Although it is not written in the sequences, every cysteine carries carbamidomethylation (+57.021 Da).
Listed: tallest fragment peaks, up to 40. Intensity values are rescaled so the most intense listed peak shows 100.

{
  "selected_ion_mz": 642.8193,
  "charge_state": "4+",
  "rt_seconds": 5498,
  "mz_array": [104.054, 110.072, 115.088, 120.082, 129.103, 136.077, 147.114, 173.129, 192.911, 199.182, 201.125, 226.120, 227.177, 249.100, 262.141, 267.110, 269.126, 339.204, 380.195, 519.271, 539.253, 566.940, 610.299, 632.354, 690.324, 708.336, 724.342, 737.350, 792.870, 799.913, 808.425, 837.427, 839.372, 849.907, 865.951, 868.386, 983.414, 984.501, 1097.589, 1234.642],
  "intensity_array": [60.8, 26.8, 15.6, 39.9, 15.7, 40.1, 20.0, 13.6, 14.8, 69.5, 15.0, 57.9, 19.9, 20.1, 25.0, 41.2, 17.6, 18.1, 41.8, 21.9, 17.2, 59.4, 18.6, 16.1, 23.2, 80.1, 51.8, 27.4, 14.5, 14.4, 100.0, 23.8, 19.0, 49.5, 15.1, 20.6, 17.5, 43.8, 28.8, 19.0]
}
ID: Q(deam)HIVNDMNPGNLHLFINAYNSR (confidence 99%)
Modifications: deamidation on Q1; Monoisotopic mass: 2567.2339 Da; Bonds covered: 11 of 21; Protein: Protein NDRG1 (NDRG1, Q92597); Taxon: Homo sapiens; Neutral mass: 2567.248 Da; Order not shown by the fragments: Q1-H2, V4-D6, P9-L12, A18-R22
Matched peaks:
| m/z | ion |
|---|---|
| 610.299 | y5+ |
| 724.342 | y6+ |
| 837.427 | y7+ |
| 984.501 | y8+ |
| 1097.589 | y9+ |
| 1234.642 | y10+ |
| 808.425 | y14++ |
| 267.110 | b2+ |
| 380.195 | b3+ |
| 708.336 | b6+ |
| 839.372 | b7+ |
| 799.913 | y14-NH3++ |
| 249.100 | b2-H2O+ |
| 690.324 | b6-H2O+ |
| 269.126 | int. NPG |
| 519.271 | int. PGNLH |
| 632.354 | int. PGNLHL |
| 104.054 | immonium M |
| 110.072 | immonium H |
| 120.082 | immonium F |
| 136.077 | immonium Y |

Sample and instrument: Biological source: Homo sapiens. Conditions of this sample: material: saliva; clinical group: healthy; fraction: 8. Protein cleavage by trypsin. The fragments were produced by HCD.